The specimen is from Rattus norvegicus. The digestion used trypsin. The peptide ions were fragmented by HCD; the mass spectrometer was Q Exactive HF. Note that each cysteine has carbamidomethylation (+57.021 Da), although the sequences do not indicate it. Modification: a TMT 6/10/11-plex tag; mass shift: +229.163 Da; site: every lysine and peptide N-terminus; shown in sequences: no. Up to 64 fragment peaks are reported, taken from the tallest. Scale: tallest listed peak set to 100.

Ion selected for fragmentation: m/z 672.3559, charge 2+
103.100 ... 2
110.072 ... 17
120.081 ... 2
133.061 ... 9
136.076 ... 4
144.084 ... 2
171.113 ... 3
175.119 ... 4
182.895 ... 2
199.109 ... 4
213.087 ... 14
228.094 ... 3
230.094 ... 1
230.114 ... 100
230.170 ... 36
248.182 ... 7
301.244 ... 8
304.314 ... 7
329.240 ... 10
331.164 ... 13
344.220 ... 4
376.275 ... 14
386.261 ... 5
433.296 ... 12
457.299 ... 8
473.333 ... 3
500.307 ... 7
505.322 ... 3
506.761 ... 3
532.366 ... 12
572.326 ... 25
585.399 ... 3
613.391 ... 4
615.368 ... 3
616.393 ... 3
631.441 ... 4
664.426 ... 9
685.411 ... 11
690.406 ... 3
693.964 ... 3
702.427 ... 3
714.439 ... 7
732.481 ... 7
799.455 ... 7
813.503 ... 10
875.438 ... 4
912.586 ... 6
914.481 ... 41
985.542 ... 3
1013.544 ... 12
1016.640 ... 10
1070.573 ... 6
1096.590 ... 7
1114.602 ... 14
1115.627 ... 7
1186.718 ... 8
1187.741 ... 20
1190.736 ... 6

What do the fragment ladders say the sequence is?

Since the precursor at m/z 672.3559 has charge 2+, its neutral mass is 1342.697 Da.

From a start of water plus a proton (19.018), the y ions read from the C-terminal end:
y1 133.061: +114.043 = N
y2 230.114: +97.053 = P
y3 331.164: +101.050 = T
Interval from the last y ion to the full peptide (MH+): 1012.54 = an unresolved gap

Start at 1.007 (a proton) and follow the b series from the N-terminus:
b1 344.220: +343.213 = N with the terminal +229.16
b2 457.299: +113.079 = L/I
b3 572.326: +115.027 = D
b4 685.411: +113.085 = L/I
b5 799.455: +114.044 = N
b6 914.481: +115.026 = D
b7 1013.544: +99.063 = V
b8 1114.602: +101.058 = T
Interval from the last b ion to the full peptide (MH+ less H2O): 211.09 = maybe N + P; order not shown

The match is NIDINDVTPN (calculated mass 1342.693 Da). Telling L from I takes more than these masses.

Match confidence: firm
Marked peaks: 133.061: y1 | 171.113: int TP-CO | 199.109: int TP | 213.087: y2-NH3 | 230.114: y2 | 230.170: cleaved tag | 331.164: y3 | 344.220: b1 | 457.299: b2 | 572.326: b3 | 685.411: b4 | 799.455: b5 | 914.481: b6 | 1013.544: b7 | 1096.590: b8-H2O | 1114.602: b8